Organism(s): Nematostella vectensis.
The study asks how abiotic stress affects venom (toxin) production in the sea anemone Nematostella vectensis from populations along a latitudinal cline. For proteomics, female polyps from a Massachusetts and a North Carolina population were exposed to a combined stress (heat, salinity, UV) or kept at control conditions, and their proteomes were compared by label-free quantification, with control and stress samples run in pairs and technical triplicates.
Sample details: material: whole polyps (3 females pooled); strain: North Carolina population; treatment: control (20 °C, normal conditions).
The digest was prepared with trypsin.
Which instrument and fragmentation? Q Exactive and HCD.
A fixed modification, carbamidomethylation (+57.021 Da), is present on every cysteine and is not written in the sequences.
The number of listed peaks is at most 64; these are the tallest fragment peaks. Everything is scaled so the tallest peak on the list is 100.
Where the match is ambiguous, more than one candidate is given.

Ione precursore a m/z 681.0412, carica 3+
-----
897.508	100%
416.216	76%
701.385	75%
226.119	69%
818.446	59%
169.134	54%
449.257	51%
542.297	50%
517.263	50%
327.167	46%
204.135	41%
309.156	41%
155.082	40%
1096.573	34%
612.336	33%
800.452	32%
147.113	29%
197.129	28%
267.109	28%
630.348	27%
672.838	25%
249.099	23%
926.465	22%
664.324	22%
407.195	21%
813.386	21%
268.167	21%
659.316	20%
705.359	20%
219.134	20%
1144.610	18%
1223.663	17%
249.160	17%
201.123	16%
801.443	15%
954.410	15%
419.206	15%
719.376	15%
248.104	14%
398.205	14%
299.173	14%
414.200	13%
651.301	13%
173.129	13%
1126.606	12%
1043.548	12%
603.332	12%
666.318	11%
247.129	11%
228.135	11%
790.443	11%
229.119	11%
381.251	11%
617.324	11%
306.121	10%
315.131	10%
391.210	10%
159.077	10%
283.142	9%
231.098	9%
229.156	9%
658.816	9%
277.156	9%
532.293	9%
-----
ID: IYKQDAVPGATPVAITPDGK (secure)
Modified residues: none | Elemental formula: C92H149N23O29 | Share of listed intensity explained: 63% | Cleavages seen: 13 of 19 | Source protein: Peptidase S9 prolyl oligopeptidase catalytic domain-containing protein (NEMVEDRAFT_v1g163628, A7RWV1) | Taxon: Nematostella vectensis | Neutral mass: 2040.102 Da
Fragment assignments: 897.508 y(9), 416.216 y(4), 701.385 y(7), 226.119 internal-PGA, 818.446 b(7), 169.134 internal-VP-CO, 449.257 y(9)^2, 517.263 y(5), 327.167 internal-PGAT, 204.135 y(2), 155.082 internal-PG, 612.336 y(13)^2, 800.452 y(8), 147.113 y(1), 197.129 internal-VP, 630.348 y(6), 268.167 internal-AVP, 1144.610 b(11), 1223.663 y(13), 249.160 a(2), 719.376 b(6), 398.205 y(4)-H2O, 414.200 internal-QDAV, 1126.606 y(12), 1043.548 b(10), 603.332 y(13)-H2O^2, 790.443 a(7), 381.251 internal-PVAI, 315.131 internal-QDA, 277.156 b(2)